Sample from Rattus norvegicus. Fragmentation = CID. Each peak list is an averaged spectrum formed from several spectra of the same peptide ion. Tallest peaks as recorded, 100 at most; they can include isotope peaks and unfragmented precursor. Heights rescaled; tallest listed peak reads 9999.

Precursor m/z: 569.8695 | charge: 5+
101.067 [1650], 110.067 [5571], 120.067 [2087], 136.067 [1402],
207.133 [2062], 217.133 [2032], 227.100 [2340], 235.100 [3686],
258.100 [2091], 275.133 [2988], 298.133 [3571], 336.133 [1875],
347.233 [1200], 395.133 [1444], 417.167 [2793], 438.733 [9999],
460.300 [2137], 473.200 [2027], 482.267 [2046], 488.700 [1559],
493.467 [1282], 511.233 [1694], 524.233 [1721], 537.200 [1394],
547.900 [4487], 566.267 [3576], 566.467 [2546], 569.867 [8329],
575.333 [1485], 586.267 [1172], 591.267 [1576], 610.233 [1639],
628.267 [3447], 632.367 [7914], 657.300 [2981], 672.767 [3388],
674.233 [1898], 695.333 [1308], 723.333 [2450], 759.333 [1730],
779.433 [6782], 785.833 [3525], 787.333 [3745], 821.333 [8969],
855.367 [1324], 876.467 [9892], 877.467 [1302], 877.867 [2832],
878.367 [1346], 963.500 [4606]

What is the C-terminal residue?
The residue is lysine (K).

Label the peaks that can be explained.
mz,ion
347.233,y3 +SLK
460.300,y4 +L
575.333,y5 +D
632.367,y6 +G
779.433,y7 +F
876.467,y8 +P
438.733,y8(2+)
963.500,y9 +S
482.267,y9(2+)
275.133,b2 +HH
537.200,b4 +M[+15.9949]D
674.233,b5 +H
787.333,b6 +I
511.233,b8(2+) +PH
672.767,b10(2+) +C[+57.0215]Y
785.833,b12(2+) +PE
524.233,b12(3+)
821.333,b13(2+) +A
547.900,b13(3+)
877.867,b14(2+) +L
628.267,b15(3+) +Q
657.300,b16(3+) +S
723.333,b6-CH4SO
110.067,a1
759.333,a6
566.267,p-H2O(5+)
566.467,p-NH3(5+)
569.867,p(5+)
227.100,int(PE)
877.467,y8 isotope
878.367,b14(2+) isotope

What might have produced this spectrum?
HHM[+15.9949]DHIPHC[+57.0215]YPEALQSPFGDLSLK, probability 0.99